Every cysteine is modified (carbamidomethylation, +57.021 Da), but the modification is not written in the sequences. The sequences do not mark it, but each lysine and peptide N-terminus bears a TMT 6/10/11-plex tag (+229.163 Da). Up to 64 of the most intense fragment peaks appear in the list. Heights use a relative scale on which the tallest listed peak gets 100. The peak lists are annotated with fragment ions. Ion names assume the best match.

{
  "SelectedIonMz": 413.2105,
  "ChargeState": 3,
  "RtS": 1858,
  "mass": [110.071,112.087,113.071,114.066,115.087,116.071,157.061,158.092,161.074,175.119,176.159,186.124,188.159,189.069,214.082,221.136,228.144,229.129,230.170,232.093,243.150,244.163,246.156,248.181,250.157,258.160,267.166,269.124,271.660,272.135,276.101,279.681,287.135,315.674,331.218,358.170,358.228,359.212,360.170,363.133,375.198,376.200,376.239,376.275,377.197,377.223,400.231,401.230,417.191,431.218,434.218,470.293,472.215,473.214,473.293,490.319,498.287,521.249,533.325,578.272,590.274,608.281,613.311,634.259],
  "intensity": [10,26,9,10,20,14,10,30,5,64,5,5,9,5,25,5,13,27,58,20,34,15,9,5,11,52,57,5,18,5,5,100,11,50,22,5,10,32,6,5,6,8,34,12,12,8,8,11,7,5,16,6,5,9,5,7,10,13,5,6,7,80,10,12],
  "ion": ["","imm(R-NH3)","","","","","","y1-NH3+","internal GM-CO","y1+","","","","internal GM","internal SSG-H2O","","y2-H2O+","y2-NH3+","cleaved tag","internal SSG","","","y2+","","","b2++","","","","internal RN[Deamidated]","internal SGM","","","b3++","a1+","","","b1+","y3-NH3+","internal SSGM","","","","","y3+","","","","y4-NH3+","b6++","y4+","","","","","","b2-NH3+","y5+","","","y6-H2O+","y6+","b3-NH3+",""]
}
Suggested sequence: ERN[Deamidated]SSGMAR
Confidence: 99%
Modifications: deamidation on N3; Chemical formula: C45[13C]4H85N16[15N]O18S; Theoretical neutral mass: 1236.6084 Da; Precursor mass error: +1.0 ppm; Cleavages seen: 8 of 8; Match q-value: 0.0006; Source protein: Protein DEK (DEK, P35659); Neutral mass: 1236.610 Da; Order taken from the database: none

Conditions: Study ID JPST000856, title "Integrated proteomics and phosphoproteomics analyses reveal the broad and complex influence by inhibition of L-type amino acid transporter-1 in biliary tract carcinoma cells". The sample was prepared from Homo sapiens. Experimental condition: strain: KKU-213; material: biliary tract cancer cells; extract: whole proteome. Digestion protease: trypsin. The experiment used Q Exactive as its mass spectrometer.